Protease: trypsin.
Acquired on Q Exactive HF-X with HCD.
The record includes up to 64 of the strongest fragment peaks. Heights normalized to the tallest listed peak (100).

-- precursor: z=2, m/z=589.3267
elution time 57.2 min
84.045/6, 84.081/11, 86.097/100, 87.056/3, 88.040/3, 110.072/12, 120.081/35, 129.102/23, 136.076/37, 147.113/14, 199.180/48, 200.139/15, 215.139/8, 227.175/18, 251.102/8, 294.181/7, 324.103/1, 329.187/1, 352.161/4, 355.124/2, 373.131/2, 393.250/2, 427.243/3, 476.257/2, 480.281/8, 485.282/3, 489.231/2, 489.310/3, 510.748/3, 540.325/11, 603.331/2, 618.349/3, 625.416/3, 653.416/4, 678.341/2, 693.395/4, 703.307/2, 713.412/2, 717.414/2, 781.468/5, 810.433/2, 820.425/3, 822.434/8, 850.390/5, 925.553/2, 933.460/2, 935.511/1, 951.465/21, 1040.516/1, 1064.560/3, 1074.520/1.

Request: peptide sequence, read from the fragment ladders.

For the precursor at m/z 589.3267 in charge state 2+, the neutral mass is 1176.639 Da.

y ladder as read from the C-terminus, with water plus a proton (19.018) as the base:
y1 147.113: +128.095 = K
y2 294.181: +147.068 = F
y3 393.250: +99.069 = V
y4 480.281: +87.031 = S
y6 693.395: +213.114 = perhaps G + R, or N + V (order unknown)
y7 822.434: +129.039 = E
y9 1064.560: +242.126 = perhaps E + L/I, or K + N (order unknown)
Remainder from the last y ion to MH+: 113.09 = L/I

Together the steps give L<242.126>E<213.114>SVFK, with each open stretch written as its mass. L = Leu or Ile.

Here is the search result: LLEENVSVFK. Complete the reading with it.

242.126 Da is LE, whose residues add up to 242.127.
213.114 Da is NV, whose residues add up to 213.111.
The whole peptide comes to 1176.639 Da, against 1176.639 measured.

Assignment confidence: 99%
What each peak is: 147.11 (y1); 294.18 (y2); 393.25 (y3); 480.28 (y4); 693.40 (y6); 822.43 (y7); 1064.56 (y9); 227.18 (b2); 129.10 (y1-H2O); 933.46 (y8-H2O); 199.18 (a2); 84.05 (immonium E-H2O); 84.08 (immonium K-NH3); 86.10 (immonium L/I); 87.06 (immonium N); 120.08 (immonium F)